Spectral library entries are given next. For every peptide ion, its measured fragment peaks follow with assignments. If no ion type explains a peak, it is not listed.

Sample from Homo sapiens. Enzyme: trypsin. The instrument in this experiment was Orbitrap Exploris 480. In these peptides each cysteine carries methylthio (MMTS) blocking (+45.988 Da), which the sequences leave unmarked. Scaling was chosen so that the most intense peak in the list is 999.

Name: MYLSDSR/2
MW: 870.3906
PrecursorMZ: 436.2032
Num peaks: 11
104.052 383 Imm-M
136.075 616 Imm-Y
158.092 48 y1-NH3
175.118 188 y1
245.123 39 y2-NH3
262.152 704 y2
267.114 953 a2
295.109 164 b2
464.211 335 y4
577.295 999 y5
740.356 568 y6
Confidence in the match: firm, 99%

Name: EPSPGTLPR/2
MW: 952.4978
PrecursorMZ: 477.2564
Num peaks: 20
102.055 37 a1
155.081 32 int. PG
157.096 125 int. PS-CO
175.119 87 y1
185.092 93 int. PS
199.108 79 a2
209.092 207 b2-H2O
227.102 31 b2
272.172 316 y2
311.687 242 y6-H2O 2+
320.693 999 y6 2+
355.203 121 y7-H2O 2+
364.208 113 y7 2+
385.256 189 y3
486.304 200 y4
525.312 61 y5-H2O
543.324 669 y5
622.366 56 y6-H2O
640.377 778 y6
727.411 545 y7
Confidence in the match: firm, 99%

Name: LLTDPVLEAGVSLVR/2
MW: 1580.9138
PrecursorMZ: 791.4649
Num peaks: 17
169.133 68 int. PV-CO
175.117 37 y1
197.128 89 int. PV
199.177 422 a2
215.139 34 int. LT
310.212 81 b3-H2O
328.226 51 b3
425.240 52 b4-H2O
443.248 73 b4
570.342 165 y11 2+
630.401 111 y6
701.430 211 y7
830.472 372 y8
943.559 464 y9
1139.676 999 y11
1254.701 213 y12
1355.769 229 y13
Confidence in the match: firm, 99%

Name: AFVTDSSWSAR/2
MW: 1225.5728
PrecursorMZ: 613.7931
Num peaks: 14
120.080 258 Imm-F
159.076 58 int. SA
175.118 44 y1
191.118 469 a2
201.124 46 int. VT
217.082 21 int. TD
318.181 54 b3
519.266 50 y4
606.299 93 y5
693.334 300 y6
808.359 377 y7
891.393 56 y8-H2O
909.405 999 y8
1008.473 409 y9
Confidence in the match: firm, 99%

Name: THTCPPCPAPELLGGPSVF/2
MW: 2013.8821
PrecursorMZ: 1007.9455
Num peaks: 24
212.103 189 int. GGP
227.102 194 int. PE
239.115 208 b2
266.149 242 int. PAP
284.160 104 int. PSV
340.189 165 int. PEL
449.237 341 y4
471.150 212 b4-H2O
489.157 201 b4
512.202 378 int. PPCPA
613.730 338 b11 2+
658.355 363 y7-H2O
670.281 200 b12 2+
726.806 257 b13 2+
755.328 132 b14 2+
832.265 477 b7
866.860 156 b17-H2O 2+
1000.348 999 b9
1015.561 189 y10
1226.458 569 b11
1339.545 581 b12
1452.624 930 b13
1509.667 630 b14
1566.672 683 b15
Confidence in the match: firm, 99%